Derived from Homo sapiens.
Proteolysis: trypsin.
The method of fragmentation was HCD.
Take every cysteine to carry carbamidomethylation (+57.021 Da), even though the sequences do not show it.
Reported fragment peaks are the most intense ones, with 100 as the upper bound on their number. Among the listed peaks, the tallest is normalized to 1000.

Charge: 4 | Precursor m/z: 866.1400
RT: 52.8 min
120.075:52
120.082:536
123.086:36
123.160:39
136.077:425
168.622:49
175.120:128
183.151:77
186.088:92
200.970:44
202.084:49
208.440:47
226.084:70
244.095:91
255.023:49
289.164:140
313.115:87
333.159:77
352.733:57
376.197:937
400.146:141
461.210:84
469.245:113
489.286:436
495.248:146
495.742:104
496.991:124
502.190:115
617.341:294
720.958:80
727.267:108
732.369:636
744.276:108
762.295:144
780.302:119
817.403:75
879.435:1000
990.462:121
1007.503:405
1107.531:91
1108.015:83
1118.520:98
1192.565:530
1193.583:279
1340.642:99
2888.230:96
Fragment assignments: y1 +R at 175.120, y2 +N at 289.164, y3 +S at 376.197, y4 +I at 489.286, y5 +Q at 617.341, y6 +D at 732.369, y7 +F at 879.435, y8 +Q at 1007.503, b2 +EN at 244.095, b8 at 780.302, y8-H2O 2+ at 495.248, y8-NH3 2+ at 495.742, b2-H2O at 226.084, b3-H2O at 313.115, b4-H2O at 400.146, b8-H2O at 762.295, int GQ at 186.088, int NS at 202.084, int FGQ at 333.159, int PLSNG at 469.245, Imm-F at 120.082, Imm-Y at 136.077
Call: ENSSSSSTPLSNGPLN[Deamidated]GDVDYFGQQFDQISNR, toss-up; alternatively ENSSSSSTPLSN[Deamidated]GPLNGDVDYFGQQFDQISNR, long shot
Localization is not certain.
Species: Homo sapiens; Observed mass: 3460.531 Da